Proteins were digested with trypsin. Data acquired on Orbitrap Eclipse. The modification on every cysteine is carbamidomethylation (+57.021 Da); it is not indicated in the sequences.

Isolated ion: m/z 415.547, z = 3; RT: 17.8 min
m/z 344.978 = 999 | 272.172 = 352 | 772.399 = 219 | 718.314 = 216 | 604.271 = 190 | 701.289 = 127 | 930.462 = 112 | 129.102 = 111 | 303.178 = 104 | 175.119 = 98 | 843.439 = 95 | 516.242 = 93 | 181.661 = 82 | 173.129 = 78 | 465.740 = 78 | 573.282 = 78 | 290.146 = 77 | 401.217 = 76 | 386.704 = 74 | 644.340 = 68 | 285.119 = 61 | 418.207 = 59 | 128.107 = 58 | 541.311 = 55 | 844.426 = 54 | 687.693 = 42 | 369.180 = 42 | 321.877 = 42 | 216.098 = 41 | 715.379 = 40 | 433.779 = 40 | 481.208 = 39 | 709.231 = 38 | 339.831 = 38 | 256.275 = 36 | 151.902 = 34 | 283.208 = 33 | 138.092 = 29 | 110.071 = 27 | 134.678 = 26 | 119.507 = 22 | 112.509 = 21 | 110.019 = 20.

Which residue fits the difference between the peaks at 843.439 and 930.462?
The match is serine (S): gap 87.023, residue mass 87.032.

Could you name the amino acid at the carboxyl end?
Residue: arginine (R).

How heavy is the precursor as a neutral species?
The neutral mass is 1243.619 Da, from (m/z − 1.00728) × 3.

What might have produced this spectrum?
VTNSAGAKDEPR
P(correct): 99%

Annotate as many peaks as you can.
175.119: y1; 272.172: y2; 401.217: y3; 516.242: y4; 644.340: y5; 715.379: y6; 772.399: y7; 386.704: y7++; 843.439: y8; 930.462: y9; 465.740: y9++; 573.282: y11++; 844.426: b9; 173.129: a2; 216.098: internal SAG